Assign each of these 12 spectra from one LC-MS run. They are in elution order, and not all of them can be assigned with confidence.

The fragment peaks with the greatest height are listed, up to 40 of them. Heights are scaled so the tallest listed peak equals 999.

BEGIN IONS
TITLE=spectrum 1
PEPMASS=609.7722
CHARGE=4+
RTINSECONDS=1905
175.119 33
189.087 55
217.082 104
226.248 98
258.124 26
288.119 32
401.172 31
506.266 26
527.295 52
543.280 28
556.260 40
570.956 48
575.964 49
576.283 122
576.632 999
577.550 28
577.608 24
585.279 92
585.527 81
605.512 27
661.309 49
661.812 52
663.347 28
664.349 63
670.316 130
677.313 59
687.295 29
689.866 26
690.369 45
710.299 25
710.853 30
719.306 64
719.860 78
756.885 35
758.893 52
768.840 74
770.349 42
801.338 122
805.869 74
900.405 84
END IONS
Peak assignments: y1 = 175.119 | y12 2+ = 719.306 | y13 2+ = 768.840 | b6 = 687.295 | b7 = 801.338 | b7 2+ = 401.172 | b8 = 900.405 | y10-H3PO4 2+ = 556.260 | y12-H3PO4 2+ = 670.316 | y12-H2O 2+ = 710.299 | precursor-H3PO4 4+ = 585.279 | precursor-NH3 4+ = 605.512 | precursor-H3PO4 4+ 13C = 585.527
Assignment: KAENDENVVEVDHDGVEKS(ph)SR
Confidence: possible
Close rivals: KAENDENVVEVDHDGVEKSS(ph)R [possible]

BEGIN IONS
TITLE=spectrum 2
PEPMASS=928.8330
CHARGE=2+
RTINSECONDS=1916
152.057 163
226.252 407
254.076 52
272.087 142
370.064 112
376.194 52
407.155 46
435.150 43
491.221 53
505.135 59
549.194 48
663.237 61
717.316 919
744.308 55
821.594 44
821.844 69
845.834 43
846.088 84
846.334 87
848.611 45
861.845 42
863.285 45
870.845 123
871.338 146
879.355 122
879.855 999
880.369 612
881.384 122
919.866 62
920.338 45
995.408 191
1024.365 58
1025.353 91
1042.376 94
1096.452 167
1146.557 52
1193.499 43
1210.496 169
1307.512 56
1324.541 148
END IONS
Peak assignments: y3 = 376.194 | y4 = 491.221 | y6 = 717.316 | y8 = 995.408 | y9 = 1096.452 | y10 = 1210.496 | y11 = 1324.541 | y12 2+ = 744.308 | b3 = 370.064 | y11-NH3 = 1307.512 | b3-H3PO4 = 272.087 | b4-H3PO4 = 435.150 | b5-H3PO4 = 549.194 | b6-H3PO4 = 663.237 | b9-H3PO4 = 1042.376
Assignment: S(ph)SDYNNTDYPEDNSR
Confidence: possible
Close rivals: SS(ph)DYNNTDYPEDNSR [possible]

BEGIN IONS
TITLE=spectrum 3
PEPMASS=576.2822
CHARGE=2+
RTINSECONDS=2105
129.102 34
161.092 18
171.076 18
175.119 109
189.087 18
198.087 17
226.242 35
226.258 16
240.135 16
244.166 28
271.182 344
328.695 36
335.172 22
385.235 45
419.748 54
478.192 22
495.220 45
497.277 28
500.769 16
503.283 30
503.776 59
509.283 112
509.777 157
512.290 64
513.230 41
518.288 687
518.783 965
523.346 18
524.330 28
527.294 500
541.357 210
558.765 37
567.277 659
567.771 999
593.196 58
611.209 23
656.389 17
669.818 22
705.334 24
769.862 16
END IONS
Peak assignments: y1 = 175.119 | y4 = 541.357 | y4 2+ = 271.182 | y5 = 656.389 | y5 2+ = 328.695 | y6 2+ = 385.235 | b5 = 611.209 | y4-H2O = 523.346 | y4-NH3 = 524.330 | y7-H3PO4 2+ = 419.748 | b2-H2O = 198.087 | b5-H3PO4 = 513.230 | b5-H2O = 593.196 | precursor-H3PO4 2+ = 527.294 | precursor-H2O 2+ = 567.277 | precursor-NH3 2+ = 567.771
Assignment: QSS(ph)LDPIRR
Confidence: probable
Close rivals: QS(ph)SLDPIRR [unlikely]
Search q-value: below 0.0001

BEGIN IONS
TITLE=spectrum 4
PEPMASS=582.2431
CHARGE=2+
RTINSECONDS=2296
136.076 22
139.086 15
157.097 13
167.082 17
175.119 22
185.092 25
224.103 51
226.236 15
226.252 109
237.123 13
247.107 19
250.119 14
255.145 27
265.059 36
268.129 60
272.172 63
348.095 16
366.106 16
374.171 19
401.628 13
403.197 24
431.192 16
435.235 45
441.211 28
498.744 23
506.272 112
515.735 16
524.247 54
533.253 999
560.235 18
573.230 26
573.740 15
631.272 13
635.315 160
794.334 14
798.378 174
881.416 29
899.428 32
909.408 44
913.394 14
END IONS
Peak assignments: y1 = 175.119 | y2 = 272.172 | y3 = 435.235 | y4 = 506.272 | y5 = 635.315 | y6 = 798.378 | y7 = 899.428 | y8 2+ = 498.744 | b2 = 265.059 | b3 = 366.106 | y2-NH3 = 255.145 | y7-H2O = 881.416 | y7-H2O 2+ = 441.211 | b2-H3PO4 = 167.082 | b3-H3PO4 = 268.129 | b3-H2O = 348.095 | b4-H3PO4 = 431.192 | b5-H3PO4 = 560.235 | b6-H3PO4 = 631.272 | b7-H3PO4 = 794.334 | precursor-H3PO4 2+ = 533.253 | immonium Y = 136.076
Assignment: S(ph)PTYEAYPR
Confidence: confident
Close rivals: none
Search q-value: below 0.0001

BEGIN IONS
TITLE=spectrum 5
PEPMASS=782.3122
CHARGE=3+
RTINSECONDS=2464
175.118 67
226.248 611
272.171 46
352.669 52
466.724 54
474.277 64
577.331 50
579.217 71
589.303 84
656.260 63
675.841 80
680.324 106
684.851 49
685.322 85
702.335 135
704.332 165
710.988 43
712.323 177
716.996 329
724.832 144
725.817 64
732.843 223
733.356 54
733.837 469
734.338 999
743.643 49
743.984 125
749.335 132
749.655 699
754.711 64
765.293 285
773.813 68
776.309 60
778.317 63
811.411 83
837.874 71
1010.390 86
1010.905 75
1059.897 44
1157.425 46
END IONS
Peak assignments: y1 = 175.118 | y4 = 474.277 | y5 = 589.303 | y6 = 704.332 | y6 2+ = 352.669 | y8 2+ = 466.724 | b5 = 577.331 | y17-H3PO4 2+ = 1010.390 | precursor-H3PO4 3+ = 749.655 | precursor-H2O 3+ = 776.309
Assignment: KVSYVES(ph)EDS(ph)EDIDDGKNR
Confidence: likely
Close rivals: KVS(ph)YVES(ph)EDSEDIDDGKNR [unlikely]

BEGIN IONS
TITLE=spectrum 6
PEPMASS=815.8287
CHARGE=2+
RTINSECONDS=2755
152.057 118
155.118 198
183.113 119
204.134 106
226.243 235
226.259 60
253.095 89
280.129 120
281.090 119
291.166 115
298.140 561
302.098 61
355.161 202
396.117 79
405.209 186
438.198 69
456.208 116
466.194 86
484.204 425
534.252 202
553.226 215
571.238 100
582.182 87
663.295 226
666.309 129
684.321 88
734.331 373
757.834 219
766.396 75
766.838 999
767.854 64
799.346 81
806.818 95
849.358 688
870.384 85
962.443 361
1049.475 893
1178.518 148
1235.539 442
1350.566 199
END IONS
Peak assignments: y2 = 204.134 | y3 = 291.166 | y4 = 405.209 | y5 = 534.252 | y6 = 663.295 | y7 = 734.331 | y8 = 849.358 | y9 = 962.443 | y10 = 1049.475 | y11 = 1178.518 | y12 = 1235.539 | y13 = 1350.566 | b2 = 281.090 | b3 = 396.117 | b5 = 582.182 | b2-H3PO4 = 183.113 | b3-H3PO4 = 298.140 | b4-H3PO4 = 355.161 | b5-H3PO4 = 484.204 | b6-H3PO4 = 571.238 | b7-H3PO4 = 684.321 | b8-H3PO4 = 799.346 | b9-H3PO4 = 870.384 | a2 = 253.095 | precursor-H3PO4 2+ = 766.838 | precursor-H2O 2+ = 806.818 | DGE internal = 302.098
Assignment: S(ph)LDGESLDAEENSGK
Confidence: confident
Close rivals: none
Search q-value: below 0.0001

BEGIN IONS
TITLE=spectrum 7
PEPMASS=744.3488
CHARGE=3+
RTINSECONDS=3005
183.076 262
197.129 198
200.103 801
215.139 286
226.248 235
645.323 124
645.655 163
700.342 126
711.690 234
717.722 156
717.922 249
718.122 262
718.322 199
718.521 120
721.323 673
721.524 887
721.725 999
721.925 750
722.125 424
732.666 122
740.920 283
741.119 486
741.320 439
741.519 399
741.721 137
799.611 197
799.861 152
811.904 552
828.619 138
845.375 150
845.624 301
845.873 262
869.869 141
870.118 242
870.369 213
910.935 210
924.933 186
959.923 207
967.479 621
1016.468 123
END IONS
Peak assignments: y14 2+ = 811.904 | y16 2+ = 959.923 | y17 2+ = 1016.468 | b2 = 200.103 | y16-H3PO4 2+ = 910.935 | y17-H3PO4 2+ = 967.479 | b2-NH3 = 183.076 | precursor-H3PO4 3+ = 711.690
Assignment: AQIS(ph)EPELAAEHEEVKENK
Confidence: possible
Close rivals: none

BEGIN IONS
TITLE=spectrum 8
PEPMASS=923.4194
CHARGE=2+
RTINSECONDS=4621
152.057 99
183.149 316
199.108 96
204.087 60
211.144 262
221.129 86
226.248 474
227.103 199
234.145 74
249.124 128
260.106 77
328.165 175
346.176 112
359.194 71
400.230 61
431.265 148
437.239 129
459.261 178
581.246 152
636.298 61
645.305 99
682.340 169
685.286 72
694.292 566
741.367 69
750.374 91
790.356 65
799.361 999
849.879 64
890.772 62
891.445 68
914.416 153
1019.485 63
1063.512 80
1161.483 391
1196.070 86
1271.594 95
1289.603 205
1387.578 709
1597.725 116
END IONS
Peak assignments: y2 = 234.145 | y6 = 682.340 | y10 = 1161.483 | y10 2+ = 581.246 | y12 = 1387.578 | y12 2+ = 694.292 | y14 = 1597.725 | y14 2+ = 799.361 | y15 2+ = 849.879 | b2 = 249.124 | b3 = 346.176 | b4 = 459.261 | y10-H3PO4 = 1063.512 | y12-H3PO4 = 1289.603 | y12-H3PO4 2+ = 645.305 | y12-H2O 2+ = 685.286 | y14-H3PO4 2+ = 750.374 | y14-H2O 2+ = 790.356 | b3-H2O = 328.165 | a2 = 221.129 | a4 = 431.265 | precursor-H2O 2+ = 914.416 | PL-CO internal = 183.149 | TP internal = 199.108 | PL internal = 211.144 | PE internal = 227.103 | PLPE internal = 437.239
Assignment: FTPLPEPNTS(ph)PSTYSK
Confidence: likely
Close rivals: FTPLPEPNT(ph)SPSTYSK [unlikely]

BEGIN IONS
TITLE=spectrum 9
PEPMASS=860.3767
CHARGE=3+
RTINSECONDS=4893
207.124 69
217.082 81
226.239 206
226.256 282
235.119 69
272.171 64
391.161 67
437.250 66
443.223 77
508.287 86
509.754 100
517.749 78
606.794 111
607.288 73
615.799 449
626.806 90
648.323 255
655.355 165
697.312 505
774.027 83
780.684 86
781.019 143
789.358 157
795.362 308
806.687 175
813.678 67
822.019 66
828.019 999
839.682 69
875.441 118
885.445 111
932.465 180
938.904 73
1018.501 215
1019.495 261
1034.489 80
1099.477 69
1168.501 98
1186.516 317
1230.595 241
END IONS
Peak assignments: y2 = 272.171 | y9 = 885.445 | y9 2+ = 443.223 | y13 2+ = 697.312 | b2 = 217.082 | b10 = 1099.477 | b11 = 1186.516 | y13-H3PO4 2+ = 648.323 | b11-H2O = 1168.501 | DAFG internal = 391.161
Assignment: TDAFGDNHQLSPPFS(ph)PSGSPSTPR
Confidence: possible
Close rivals: none

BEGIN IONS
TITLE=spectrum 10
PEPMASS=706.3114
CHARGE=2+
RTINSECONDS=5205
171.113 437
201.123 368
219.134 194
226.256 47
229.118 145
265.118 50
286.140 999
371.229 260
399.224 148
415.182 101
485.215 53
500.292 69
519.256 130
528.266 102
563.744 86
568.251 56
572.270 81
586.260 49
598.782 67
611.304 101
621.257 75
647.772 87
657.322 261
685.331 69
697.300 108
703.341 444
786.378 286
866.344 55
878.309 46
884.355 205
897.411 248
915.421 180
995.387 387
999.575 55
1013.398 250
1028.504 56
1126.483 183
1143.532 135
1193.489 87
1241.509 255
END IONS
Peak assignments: y2 = 219.134 | y4 = 519.256 | y6 = 703.341 | y7 = 884.355 | y8 = 1013.398 | y9 = 1126.483 | y9 2+ = 563.744 | y10 = 1241.509 | y10 2+ = 621.257 | b2 = 171.113 | b3 = 286.140 | b4 = 399.224 | b5 = 528.266 | b10 = 1193.489 | b11 2+ = 647.772 | y2-H2O = 201.123 | y6-H2O = 685.331 | y7-H3PO4 = 786.378 | y7-H2O = 866.344 | y8-H3PO4 = 915.421 | y8-H2O = 995.387 | y9-H3PO4 = 1028.504 | y10-H3PO4 = 1143.532 | y10-H3PO4 2+ = 572.270 | b6-H3PO4 = 611.304 | b11-H3PO4 2+ = 598.782 | a4 = 371.229 | precursor-H3PO4 2+ = 657.322 | precursor-H2O 2+ = 697.300 | LD internal = 229.118 | YT internal = 265.118 | PSHY internal = 485.215 | PSHYT internal = 586.260
Assignment: GLDIET(ph)PSHYTV
Confidence: confident
Close rivals: none
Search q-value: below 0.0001

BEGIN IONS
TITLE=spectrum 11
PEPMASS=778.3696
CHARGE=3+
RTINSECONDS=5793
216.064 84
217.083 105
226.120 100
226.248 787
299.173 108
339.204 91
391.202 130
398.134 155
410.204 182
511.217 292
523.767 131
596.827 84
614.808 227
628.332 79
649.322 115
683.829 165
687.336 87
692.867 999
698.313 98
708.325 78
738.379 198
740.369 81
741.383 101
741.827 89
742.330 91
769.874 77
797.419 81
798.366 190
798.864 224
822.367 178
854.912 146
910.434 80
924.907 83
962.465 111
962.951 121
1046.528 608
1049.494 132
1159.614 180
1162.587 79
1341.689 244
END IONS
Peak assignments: y12 2+ = 614.808 | y13 2+ = 698.313 | y14 2+ = 741.827 | y15 2+ = 798.366 | y16 2+ = 854.912 | y18 2+ = 962.465 | b4 = 410.204 | b7 = 738.379 | y13-H3PO4 2+ = 649.322 | y17-NH3 2+ = 910.434 | y14 2+ 13C = 742.330 | y15 2+ 13C = 798.864
Assignment: (pyro)-QGLQSQLLSS(ph)PSNSHGGQGFLK
Confidence: probable
Close rivals: none
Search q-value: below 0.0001

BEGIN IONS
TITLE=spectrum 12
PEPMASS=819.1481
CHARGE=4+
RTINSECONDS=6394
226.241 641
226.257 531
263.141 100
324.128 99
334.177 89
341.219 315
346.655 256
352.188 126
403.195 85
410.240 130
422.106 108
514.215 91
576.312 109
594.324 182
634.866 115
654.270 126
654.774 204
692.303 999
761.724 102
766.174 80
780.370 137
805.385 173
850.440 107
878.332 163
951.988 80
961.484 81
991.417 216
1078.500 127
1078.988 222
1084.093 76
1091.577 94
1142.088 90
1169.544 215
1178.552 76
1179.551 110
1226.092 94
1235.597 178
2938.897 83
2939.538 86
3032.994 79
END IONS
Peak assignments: y3 = 341.219 | y6 = 692.303 | y6 2+ = 346.655 | y7 = 805.385 | y7 2+ = 403.195 | y21 2+ = 1142.088 | y21 3+ = 761.724 | b8 = 878.332 | b9 = 991.417 | b20 2+ = 1078.500 | b22 2+ = 1178.552 | y4-H3PO4 = 410.240 | y6-H3PO4 = 594.324 | b22-H2O 2+ = 1169.544 | b23-H2O 2+ = 1226.092
Assignment: GTDQSC(cam)TQLPGQVFNQHSAVISLLPSS(ph)PPK
Confidence: probable
Close rivals: none

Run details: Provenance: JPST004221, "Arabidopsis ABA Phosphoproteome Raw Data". The sample is from Arabidopsis thaliana. The study tracks how the Arabidopsis phosphoproteome responds to abscisic acid over time in shoots and roots. Two-week-old wild-type Col-0 seedlings were treated with 50 µM ABA for 0, 15, 30 and 90 min, with three independent biological replicates per condition. Recorded for this sample: strain: Col-0; genotype: wild type; material: root; treatment: abscisic acid (ABA); dose: 50 µM; time: 0 min; extract: phosphopeptide enrichment (HAMMOC). The proteins were cleaved with trypsin. MS instrument: Q Exactive | fragmentation: HCD.